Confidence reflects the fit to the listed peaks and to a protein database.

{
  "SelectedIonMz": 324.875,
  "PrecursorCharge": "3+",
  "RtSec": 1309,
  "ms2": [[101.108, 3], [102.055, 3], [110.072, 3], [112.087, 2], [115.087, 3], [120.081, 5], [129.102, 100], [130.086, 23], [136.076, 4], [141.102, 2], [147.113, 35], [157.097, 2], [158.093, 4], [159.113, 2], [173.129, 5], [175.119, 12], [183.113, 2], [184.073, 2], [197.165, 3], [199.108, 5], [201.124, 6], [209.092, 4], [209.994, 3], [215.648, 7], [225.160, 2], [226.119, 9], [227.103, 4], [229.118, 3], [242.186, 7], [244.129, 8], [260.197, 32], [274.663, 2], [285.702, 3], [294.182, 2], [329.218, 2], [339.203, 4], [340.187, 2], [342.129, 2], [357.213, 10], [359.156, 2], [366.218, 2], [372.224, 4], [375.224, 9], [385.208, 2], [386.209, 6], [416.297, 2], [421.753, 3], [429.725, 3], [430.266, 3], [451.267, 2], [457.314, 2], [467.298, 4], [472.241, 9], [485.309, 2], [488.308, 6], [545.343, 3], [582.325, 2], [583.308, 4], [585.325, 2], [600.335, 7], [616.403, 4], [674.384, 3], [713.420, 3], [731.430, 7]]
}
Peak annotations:
- y1, 147.113
- y2, 260.197
- y3, 375.224
- y4, 488.308
- y5, 616.403
- y6, 731.430
- y6++, 366.218
- y7++, 430.266
- b2, 242.186
- b3, 357.213
- b4, 485.309
- b6, 713.420
- y1-H2O, 129.102
- y1-NH3, 130.086
- y7-NH3++, 421.753
- b2-NH3, 225.160
- b3-H2O, 339.203
- b3-NH3, 340.187
- b4-H2O, 467.298
- a3, 329.218
- a4, 457.314
- int(KDK), 372.224
- int(DKID), 472.241
- imm. K, 101.108
Proposed sequence: LKDKIDLK - secure, 99%
Modifications: none | Formula: C44H81N11O13 | Intensity explained: 65% | Cleavages seen: 7 of 7 | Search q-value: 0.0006 | Residues whose order the peaks leave open: none

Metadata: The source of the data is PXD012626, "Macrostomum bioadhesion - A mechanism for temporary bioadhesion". The origin of the sample is Macrostomum lignano. Sample conditions: strain: DV1. Proteins were cut into peptides with trypsin. The fragmentation method was HCD, and the measurements were made on Q Exactive.